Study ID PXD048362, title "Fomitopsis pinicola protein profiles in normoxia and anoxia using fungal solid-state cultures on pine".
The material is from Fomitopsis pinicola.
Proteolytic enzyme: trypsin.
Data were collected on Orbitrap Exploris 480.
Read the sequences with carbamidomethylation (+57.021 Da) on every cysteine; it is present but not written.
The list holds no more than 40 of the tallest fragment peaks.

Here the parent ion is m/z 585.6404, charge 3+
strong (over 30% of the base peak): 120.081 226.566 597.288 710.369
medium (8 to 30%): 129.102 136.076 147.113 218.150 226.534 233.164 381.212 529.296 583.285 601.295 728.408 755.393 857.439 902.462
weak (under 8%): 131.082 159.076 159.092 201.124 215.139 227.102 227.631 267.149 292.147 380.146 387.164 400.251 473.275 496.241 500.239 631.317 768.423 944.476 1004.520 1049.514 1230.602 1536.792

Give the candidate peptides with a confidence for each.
{"RDDLTPLTDPNWIAK": 0.99}

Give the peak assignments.
mz,ion
129.102,y1-H2O
601.295,b5
583.285,b5-H2O
218.150,y2
529.296,y9 2+
728.408,y6
147.113,y1
387.164,b3
201.124,y2-NH3
944.476,y8
500.239,b4
292.147,b5-H2O 2+
159.092,immonium W

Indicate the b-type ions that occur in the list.
b3, b4 and b5.

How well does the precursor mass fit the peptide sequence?
Error in ppm: -0.3 (calculated m/z 585.6406).